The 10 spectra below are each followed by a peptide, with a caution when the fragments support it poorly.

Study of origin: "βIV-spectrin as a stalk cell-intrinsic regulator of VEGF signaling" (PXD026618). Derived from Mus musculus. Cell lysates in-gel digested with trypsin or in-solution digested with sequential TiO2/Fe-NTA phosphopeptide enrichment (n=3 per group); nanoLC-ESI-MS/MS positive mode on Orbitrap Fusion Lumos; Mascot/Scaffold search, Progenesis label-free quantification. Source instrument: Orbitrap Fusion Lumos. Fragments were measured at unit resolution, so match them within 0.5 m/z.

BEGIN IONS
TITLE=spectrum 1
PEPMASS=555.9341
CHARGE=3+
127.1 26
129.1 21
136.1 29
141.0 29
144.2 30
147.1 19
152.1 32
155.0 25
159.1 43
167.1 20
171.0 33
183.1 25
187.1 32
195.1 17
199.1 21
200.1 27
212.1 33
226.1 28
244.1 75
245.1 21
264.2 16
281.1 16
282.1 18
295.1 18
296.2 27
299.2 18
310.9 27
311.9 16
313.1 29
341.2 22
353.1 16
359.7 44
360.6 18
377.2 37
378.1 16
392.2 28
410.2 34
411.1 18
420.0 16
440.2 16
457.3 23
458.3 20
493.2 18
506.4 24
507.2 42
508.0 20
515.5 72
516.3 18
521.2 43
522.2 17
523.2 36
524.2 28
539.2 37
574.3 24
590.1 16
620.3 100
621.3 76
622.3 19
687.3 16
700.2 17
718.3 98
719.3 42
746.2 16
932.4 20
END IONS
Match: GEGPPTPPSQPPLS[Phospho]PK
Confidence: 99%
Mods: phosphorylation on S14 | Formula: C71H113N18O26P | Monoisotopic mass: 1664.7811 Da | Mass error: -0.4 ppm | Intensity explained: 46% | Precursor neutral mass: 1664.780 Da
Fragment assignments: y6-H3PO4 at 620.3; y6 at 718.3; y5 at 621.3; y2 at 244.1; y10-H3PO4++ or y9++ at 515.5; y6++ at 359.7; a2 at 159.1; b6-H2O at 521.2; y6 isotope at 719.3; b6 at 539.2; b2 at 187.1; y3-H3PO4 or a4 at 313.1; b3-H2O or y2-H2O at 226.1; y4 at 524.2; b4 at 341.2; y1-H2O at 129.1; y1 at 147.1; y5 isotope at 622.3; y3 at 411.1; b6-H2O isotope at 522.2

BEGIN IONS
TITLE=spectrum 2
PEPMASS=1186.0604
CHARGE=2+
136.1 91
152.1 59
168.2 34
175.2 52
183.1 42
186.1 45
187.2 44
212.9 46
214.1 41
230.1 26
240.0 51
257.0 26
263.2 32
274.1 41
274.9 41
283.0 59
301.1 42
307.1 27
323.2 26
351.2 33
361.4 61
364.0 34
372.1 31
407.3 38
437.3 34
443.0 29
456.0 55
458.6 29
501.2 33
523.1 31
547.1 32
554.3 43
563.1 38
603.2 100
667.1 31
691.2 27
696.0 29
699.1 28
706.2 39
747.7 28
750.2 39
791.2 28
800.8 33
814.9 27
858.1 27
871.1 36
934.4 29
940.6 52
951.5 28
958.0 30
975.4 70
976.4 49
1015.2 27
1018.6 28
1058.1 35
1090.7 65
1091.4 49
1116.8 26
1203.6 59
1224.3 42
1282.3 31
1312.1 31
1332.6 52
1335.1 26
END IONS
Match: no peptide assigned
Precursor neutral mass: 2370.106 Da

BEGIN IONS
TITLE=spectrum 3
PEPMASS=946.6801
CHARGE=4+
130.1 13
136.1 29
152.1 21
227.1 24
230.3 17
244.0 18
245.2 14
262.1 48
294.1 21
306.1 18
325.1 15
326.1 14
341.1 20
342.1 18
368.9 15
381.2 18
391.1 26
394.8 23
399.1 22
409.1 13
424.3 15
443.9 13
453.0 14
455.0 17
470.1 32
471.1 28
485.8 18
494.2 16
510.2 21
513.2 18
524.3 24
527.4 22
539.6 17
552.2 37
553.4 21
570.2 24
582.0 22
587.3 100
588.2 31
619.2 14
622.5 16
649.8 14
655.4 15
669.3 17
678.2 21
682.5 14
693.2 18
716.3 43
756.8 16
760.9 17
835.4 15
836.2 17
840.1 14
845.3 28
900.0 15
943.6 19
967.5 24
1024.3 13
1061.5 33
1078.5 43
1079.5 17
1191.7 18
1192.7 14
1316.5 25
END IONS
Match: unidentified
Precursor neutral mass: 3782.691 Da

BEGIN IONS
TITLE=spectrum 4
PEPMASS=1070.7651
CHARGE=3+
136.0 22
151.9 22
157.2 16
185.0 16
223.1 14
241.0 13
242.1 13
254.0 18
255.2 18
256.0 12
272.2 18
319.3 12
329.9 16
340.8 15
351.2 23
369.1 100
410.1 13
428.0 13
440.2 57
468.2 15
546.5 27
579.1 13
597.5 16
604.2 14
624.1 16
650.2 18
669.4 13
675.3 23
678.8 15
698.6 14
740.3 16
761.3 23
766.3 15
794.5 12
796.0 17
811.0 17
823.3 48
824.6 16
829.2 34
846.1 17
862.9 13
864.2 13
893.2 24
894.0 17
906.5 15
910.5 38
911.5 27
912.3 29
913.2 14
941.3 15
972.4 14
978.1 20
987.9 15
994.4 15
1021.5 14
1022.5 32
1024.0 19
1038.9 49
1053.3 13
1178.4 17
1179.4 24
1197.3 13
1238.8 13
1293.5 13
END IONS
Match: no peptide assigned
Precursor neutral mass: 3209.273 Da

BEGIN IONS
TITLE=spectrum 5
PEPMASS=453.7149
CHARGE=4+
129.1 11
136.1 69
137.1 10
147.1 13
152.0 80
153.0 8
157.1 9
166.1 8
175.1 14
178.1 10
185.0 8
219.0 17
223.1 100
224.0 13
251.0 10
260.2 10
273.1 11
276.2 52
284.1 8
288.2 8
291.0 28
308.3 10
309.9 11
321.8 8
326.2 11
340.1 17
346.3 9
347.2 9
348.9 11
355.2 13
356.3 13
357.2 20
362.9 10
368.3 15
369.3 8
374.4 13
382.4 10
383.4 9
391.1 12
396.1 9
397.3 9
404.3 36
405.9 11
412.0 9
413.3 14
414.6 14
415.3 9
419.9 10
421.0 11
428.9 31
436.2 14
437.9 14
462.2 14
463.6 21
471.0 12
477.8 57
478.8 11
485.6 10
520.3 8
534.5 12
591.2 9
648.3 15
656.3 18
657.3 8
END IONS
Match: RRSESS[Phospho]GNLPSVADTR
Confidence: 40%
Close rivals: RRSES[Phospho]SGNLPSVADTR, probability 35%; RRS[Phospho]ESSGNLPSVADTR, probability 15%
The site of the modification is ambiguous.
Precursor neutral mass: 1810.830 Da
Fragment assignments (best match): b8++ at 477.8; y2 at 276.2; y6 at 648.3; y4 at 462.2; y1 at 175.1; y3 at 391.1; a1 at 129.1; y1-H2O or b2++ at 157.1; y15-H3PO4+++ at 520.3

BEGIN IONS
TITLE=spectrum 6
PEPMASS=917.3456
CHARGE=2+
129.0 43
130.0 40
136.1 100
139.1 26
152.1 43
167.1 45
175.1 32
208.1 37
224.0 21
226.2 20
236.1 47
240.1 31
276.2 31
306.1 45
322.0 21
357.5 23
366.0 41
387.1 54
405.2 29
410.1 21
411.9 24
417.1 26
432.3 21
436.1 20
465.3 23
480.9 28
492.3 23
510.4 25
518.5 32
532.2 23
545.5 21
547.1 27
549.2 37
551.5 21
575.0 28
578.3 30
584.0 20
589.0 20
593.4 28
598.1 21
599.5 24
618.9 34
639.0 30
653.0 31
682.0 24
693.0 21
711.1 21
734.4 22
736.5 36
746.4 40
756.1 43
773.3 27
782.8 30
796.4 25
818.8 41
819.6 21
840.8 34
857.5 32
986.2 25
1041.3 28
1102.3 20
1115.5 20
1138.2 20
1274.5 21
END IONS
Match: S[Phospho]PSES[Phospho]AEETHTLEEK
Confidence: 70%
Close rivals: S[Phospho]PS[Phospho]ESAEETHTLEEK, probability 25%
The site of the modification is ambiguous.
Precursor neutral mass: 1832.677 Da
Fragment assignments (best match): b2-H3PO4 at 167.1; y1-H2O at 129.0; y6 at 756.1; y13-H3PO4++ at 736.5; y4 at 518.5; y7 at 857.5; y2 at 276.2; y3 at 405.2; y12-H3PO4++ at 693.0; y9 at 1115.5

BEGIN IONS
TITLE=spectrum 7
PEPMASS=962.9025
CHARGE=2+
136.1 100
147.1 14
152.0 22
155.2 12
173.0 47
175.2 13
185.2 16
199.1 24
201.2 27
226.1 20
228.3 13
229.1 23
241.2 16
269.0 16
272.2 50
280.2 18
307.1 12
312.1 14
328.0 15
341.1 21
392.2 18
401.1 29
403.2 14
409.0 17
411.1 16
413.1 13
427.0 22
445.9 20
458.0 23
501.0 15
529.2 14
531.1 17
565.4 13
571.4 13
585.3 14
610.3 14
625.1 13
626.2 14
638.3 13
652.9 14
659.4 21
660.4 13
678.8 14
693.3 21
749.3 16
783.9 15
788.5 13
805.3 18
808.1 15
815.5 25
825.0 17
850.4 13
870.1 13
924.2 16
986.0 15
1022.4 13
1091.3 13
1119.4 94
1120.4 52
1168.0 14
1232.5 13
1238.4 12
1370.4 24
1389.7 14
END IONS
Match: TVS[Phospho]ASS[Phospho]LPSLEEYEPR
Confidence: 35%
Close rivals: TVS[Phospho]AS[Phospho]SLPSLEEYEPR, probability 30%; TVSAS[Phospho]S[Phospho]LPSLEEYEPR, probability 20%
The site of the modification is ambiguous.
Precursor neutral mass: 1923.790 Da
Fragment assignments (best match): Imm-Y at 136.1; y9 at 1119.4; y9 isotope at 1120.4; y2 at 272.2; a2 at 173.0; y3 at 401.1; b2 at 201.2; b4-H3PO4 at 341.1; y5 or b6 at 693.3; b8-H3PO4 or y6-NH3 at 805.3; a4 at 411.1; y1 at 175.2; y8 at 1022.4; b11 or y10 at 1232.5

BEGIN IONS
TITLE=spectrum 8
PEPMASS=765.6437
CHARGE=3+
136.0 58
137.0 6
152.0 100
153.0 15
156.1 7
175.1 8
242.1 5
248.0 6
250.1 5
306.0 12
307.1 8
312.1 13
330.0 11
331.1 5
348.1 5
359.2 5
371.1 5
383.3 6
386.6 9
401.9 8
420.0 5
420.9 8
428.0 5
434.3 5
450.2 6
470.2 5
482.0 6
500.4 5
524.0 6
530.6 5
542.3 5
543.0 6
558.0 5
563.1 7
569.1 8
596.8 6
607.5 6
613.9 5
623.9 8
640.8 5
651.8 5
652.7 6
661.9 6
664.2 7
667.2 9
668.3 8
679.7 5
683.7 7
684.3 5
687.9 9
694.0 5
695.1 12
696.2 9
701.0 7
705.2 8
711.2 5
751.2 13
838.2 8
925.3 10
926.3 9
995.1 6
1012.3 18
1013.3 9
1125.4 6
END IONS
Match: unknown
Precursor neutral mass: 2293.909 Da

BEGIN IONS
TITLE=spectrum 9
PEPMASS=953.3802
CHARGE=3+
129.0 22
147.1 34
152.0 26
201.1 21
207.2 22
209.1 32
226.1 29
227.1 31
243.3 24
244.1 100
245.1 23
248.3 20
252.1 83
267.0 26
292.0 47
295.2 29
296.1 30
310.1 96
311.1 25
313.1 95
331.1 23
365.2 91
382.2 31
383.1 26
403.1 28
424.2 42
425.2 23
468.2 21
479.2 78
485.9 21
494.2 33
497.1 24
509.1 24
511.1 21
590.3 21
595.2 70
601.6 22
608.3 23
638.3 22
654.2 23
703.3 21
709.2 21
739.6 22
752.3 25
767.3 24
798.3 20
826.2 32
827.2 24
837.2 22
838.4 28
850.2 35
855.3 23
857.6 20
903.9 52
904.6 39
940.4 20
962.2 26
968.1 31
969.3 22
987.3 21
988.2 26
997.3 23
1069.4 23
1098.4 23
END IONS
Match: none found
Precursor neutral mass: 2857.119 Da

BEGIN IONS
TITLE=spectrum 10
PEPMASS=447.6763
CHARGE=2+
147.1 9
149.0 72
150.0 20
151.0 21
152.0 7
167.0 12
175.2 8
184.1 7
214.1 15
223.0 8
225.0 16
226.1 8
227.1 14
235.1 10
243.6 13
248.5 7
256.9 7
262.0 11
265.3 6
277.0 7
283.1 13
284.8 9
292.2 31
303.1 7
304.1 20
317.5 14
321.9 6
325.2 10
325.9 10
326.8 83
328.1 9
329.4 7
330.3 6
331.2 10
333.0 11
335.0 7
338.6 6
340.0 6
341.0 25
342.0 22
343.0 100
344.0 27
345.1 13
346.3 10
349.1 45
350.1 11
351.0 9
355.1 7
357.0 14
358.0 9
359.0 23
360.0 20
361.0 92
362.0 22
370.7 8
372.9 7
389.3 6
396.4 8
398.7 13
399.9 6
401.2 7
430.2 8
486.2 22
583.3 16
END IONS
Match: SGS[Phospho]PHSSR
Confidence: 95%
Mods: phosphorylation on S3 | Formula: C31H52N13O16P | Monoisotopic mass: 893.3393 Da | Mass error: -1.4 ppm | Intensity explained: 23% | Precursor neutral mass: 893.338 Da
Fragment assignments: y6-H3PO4++ at 326.8; y3 at 349.1; y5++ at 292.2; y4 at 486.2; y5 at 583.3; b3-H3PO4 at 214.1; p-H3PO4++ at 398.7; y2 at 262.0; y3 isotope at 350.1; y1 at 175.2